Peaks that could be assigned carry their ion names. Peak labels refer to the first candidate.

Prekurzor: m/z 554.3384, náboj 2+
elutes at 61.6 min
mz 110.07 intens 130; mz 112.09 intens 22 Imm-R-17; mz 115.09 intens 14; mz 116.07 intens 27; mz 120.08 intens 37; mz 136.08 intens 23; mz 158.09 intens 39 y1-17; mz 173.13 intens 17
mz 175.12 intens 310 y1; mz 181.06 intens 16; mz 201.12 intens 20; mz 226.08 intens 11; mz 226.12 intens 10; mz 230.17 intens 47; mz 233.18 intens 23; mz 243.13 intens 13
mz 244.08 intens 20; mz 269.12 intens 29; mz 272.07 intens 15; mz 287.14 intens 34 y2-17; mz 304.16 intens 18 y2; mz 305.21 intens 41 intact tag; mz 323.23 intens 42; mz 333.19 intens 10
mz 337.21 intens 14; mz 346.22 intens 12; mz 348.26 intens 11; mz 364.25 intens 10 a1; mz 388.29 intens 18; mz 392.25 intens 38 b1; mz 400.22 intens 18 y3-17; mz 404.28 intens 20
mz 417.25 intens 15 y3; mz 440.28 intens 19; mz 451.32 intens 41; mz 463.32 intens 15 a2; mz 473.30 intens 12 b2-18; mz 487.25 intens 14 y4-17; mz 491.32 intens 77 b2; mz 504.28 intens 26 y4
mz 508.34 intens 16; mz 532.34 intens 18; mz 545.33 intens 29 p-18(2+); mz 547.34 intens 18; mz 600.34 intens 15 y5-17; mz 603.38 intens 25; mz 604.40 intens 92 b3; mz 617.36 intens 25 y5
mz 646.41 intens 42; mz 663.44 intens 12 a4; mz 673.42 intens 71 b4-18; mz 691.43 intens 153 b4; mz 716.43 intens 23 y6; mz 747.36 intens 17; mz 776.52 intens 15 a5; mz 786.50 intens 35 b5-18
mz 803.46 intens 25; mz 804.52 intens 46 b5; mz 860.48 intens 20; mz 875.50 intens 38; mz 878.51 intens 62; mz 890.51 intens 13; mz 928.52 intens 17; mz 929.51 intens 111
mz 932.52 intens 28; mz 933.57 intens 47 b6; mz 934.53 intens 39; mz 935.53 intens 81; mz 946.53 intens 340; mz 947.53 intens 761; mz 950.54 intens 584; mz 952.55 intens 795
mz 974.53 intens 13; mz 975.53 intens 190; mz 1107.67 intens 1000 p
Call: (+304.21)-SVLSLER 50%; (+304.21)-SVISLER 50%
Precursor neutral mass: 1106.662 Da

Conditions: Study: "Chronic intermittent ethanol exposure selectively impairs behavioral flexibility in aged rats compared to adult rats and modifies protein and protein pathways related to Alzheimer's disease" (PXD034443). The sample originates from Rattus norvegicus. Sample conditions: material: hippocampus; time: young adult (8 weeks old at start); tmt mix: ethanol gavage and water gavage rats; fraction: 4. Cleavage enzyme: trypsin. Analysis was carried out on Q Exactive HF.